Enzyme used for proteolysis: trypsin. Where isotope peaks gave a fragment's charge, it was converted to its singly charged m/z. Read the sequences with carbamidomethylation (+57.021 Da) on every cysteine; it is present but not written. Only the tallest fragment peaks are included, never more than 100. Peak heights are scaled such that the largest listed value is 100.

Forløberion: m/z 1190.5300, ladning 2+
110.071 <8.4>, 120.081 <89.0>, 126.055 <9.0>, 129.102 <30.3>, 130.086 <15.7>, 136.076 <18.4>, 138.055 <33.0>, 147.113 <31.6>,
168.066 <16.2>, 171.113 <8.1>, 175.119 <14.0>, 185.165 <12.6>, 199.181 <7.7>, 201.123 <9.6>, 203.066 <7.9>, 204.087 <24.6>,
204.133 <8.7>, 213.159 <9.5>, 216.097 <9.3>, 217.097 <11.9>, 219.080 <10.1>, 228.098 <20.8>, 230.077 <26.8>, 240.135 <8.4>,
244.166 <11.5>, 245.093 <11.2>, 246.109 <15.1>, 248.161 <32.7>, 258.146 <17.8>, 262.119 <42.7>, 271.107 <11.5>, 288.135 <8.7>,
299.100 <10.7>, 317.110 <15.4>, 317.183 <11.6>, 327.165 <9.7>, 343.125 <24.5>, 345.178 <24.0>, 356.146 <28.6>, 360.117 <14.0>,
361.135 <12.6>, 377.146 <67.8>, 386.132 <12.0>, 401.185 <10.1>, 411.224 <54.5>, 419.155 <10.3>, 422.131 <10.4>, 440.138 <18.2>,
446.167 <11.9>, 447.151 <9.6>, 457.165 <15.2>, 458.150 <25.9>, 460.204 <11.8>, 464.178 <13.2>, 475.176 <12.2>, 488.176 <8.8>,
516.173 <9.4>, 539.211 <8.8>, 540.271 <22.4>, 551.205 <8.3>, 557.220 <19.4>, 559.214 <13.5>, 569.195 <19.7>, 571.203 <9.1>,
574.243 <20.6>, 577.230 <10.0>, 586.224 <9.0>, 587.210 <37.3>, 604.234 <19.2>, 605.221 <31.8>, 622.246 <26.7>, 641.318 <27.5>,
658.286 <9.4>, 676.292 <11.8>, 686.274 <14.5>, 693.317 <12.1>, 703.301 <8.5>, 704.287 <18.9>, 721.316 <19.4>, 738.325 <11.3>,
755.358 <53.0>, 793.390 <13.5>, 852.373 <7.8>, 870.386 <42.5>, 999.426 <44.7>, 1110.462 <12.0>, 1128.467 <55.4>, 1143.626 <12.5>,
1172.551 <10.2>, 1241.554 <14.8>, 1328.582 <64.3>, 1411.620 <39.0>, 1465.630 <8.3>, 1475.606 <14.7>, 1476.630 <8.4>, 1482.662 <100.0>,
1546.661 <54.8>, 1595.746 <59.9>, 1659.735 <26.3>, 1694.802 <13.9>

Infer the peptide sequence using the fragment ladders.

The 2+ precursor at m/z 1190.5300 corresponds to a neutral mass of 2379.045 Da.

y series | from C-terminus | start H2O + H+ (19.018):
y1 147.113: +128.095 = K
y2 248.161: +101.048 = T
y3 411.224: +163.063 = Y
y4 540.271: +129.047 = E
y5 641.318: +101.047 = T
y6 755.358: +114.040 = N
y7 870.386: +115.028 = D
y8 999.426: +129.040 = E
y9 1128.467: +129.041 = E
y10 1241.554: +113.087 = L/I
y11 1328.582: +87.028 = S
y12 1475.606: +147.024 = M(+15.99)
y13 1546.661: +71.055 = A
y14 1659.735: +113.074 = L/I
From the last y ion to the whole peptide (MH+): 720.32 = an unresolved gap

Reading the b ions from the N-terminus, with a proton (1.007) as the start:
b2 262.119: +261.112 = a gap that could be F + N
b3 377.146: +115.027 = D
b4 464.178: +87.032 = S
b5 551.205: +87.027 = S
b6 622.246: +71.041 = A
b7 721.316: +99.070 = V

Putting the steps together: (261.112 Da)DSSAVLAM[Oxidation]SLEEDNTEYTK. This is not a full sequence. L = Leu or Ile.

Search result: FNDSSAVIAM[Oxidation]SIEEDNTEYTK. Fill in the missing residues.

261.112 Da is FN, whose residues add up to 261.111.
The peptide's calculated mass is 2379.042 Da.

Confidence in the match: 99%
Annotation: 120.081 (imm(F)), 129.102 (y1-H2O), 130.086 (y1-NH3), 136.076 (imm(Y)), 147.113 (y1), 171.113 (internal AV), 185.165 (internal VI-CO), 201.123 (internal SI), 203.066 (internal DS), 213.159 (internal VI), 216.097 (internal NT), 219.080 (internal AM[Oxidation]), 228.098 (internal SSA-H2O), 230.077 (internal ND), 240.135 (internal SAV-H2O), 245.093 (b2-NH3), 246.109 (internal SSA), 248.161 (y2), 258.146 (internal SAV), 262.119 (b2), 299.100 (internal NDS-H2O), 317.110 (internal NDS), 345.178 (internal SSAV), 360.117 (b3-NH3), 361.135 (internal DSSA), 377.146 (b3), 411.224 (y3), 446.167 (b4-H2O), 447.151 (b4-NH3), 464.178 (b4), 540.271 (y4), 551.205 (b5), 604.234 (b6-H2O), 605.221 (b6-NH3), 622.246 (b6), 641.318 (y5), 693.317 (a7), 703.301 (b7-H2O), 704.287 (b7-NH3), 721.316 (b7), 755.358 (y6), 852.373 (y7-H2O), 870.386 (y7), 999.426 (y8), 1110.462 (y9-H2O), 1128.467 (y9), 1241.554 (y10), 1328.582 (y11), 1411.620 (y12-CH4SO), 1475.606 (y12), 1482.662 (y13-CH4SO), 1546.661 (y13), 1595.746 (y14-CH4SO), 1659.735 (y14)